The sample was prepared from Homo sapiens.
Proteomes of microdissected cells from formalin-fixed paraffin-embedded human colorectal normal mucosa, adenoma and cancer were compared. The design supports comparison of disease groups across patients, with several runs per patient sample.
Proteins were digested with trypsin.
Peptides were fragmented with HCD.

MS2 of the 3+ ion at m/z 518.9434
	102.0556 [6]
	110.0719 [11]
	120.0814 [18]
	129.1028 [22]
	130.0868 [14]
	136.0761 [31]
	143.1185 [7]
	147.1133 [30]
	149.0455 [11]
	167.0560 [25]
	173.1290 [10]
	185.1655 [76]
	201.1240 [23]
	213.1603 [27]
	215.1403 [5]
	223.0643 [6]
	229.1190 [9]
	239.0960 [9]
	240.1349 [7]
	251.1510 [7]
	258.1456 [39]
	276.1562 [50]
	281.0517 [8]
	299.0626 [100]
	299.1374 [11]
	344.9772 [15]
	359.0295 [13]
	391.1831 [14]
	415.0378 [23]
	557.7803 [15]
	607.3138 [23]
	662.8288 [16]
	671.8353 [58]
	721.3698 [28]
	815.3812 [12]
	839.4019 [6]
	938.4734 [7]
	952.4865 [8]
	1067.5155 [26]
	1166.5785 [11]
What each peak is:
147.1133  y1
276.1562  y2
391.1831  y3
557.7803  y10++
607.3138  y11++
671.8353  y12++
721.3698  y13++
213.1603  b2
129.1028  y1-H2O
130.0868  y1-NH3
258.1456  y2-H2O
662.8288  y12-H2O++
185.1655  a2
201.1240  int(VE-CO)
229.1190  int(VE)
102.0556  Imm-E
Leading candidate: IVEVGPRDGLQN[Deamidated]EK
Conf.: 0.99
Calculated monoisotopic mass: 1553.8049 Da
Precursor mass error: +2.2 ppm
Stretches of unproven order: G5-Q11